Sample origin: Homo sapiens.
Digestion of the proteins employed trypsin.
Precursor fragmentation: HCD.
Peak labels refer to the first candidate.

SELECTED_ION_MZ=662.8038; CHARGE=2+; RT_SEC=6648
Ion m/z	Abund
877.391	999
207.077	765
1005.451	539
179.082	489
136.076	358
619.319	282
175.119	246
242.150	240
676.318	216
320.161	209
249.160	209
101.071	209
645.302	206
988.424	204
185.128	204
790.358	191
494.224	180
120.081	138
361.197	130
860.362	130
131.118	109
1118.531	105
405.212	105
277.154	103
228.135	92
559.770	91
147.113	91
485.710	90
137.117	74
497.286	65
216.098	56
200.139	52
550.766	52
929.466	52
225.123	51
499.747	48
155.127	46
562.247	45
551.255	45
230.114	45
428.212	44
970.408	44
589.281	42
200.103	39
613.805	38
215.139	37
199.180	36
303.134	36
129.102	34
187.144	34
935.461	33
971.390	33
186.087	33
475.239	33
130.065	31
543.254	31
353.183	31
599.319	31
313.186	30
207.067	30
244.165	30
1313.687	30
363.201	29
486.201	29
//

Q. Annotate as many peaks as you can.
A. y1 +R 175.12; y2 +W 361.20; y3 +N 475.24; y4 +N 589.28; y5 +S 676.32; y6 +N 790.36; y7 +S 877.39; y8 +Q 1005.45; y9 +L 1118.53; y9++ 559.77; b1 +[Carbamyl]-Y 207.08; b2 +L 320.16; y7-NH3 860.36; y8-NH3 988.42; y8-H2O++ 494.22; y9-H2O++ 550.77; y9-NH3++ 551.26; a1 179.08; internal-QS 216.10; internal-LQ 242.15; immonium Q 101.07; immonium Y 136.08

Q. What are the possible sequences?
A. [Carbamyl]-YLQSNSNNWR
How sure: 0.99

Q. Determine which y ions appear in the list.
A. y1, y2, y3, y4, y5, y6, y7, y8 and y9.